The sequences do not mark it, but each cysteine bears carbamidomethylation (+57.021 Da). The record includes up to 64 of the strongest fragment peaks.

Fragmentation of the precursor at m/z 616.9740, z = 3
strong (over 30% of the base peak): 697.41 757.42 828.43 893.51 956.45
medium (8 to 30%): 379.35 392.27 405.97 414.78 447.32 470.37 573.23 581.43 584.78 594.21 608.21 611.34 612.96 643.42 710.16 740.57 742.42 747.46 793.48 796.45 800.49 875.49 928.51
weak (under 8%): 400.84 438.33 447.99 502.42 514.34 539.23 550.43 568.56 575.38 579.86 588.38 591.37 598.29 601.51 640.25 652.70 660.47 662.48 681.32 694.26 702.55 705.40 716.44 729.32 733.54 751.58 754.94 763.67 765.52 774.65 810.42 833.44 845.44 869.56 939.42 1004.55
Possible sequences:
  LREDENAQPVGTTYQK | 0.99
Modified residues: none
Precursor error: -0.6 ppm
Bonds covered: 9 of 15
Neutral mass: 1847.900 Da
Annotation: b6++ at 379.35, b7++ at 414.78, y3 at 438.33, y8++ at 447.32, b4 at 514.34, y4 at 539.23, prec-H2O+++ at 611.34, b5 at 643.42, y6 at 697.41, b6 at 757.42, y7 at 796.45, b7-H2O at 810.42, b7 at 828.43, y8-H2O at 875.49, y8 at 893.51, b8 at 956.45

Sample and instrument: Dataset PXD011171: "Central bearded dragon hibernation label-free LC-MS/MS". The sample comes from Pogona vitticeps. Enzymatic digestion was performed using trypsin. MS/MS acquired on Orbitrap Fusion Lumos. MS2 resolution: low (0.5 m/z tolerance).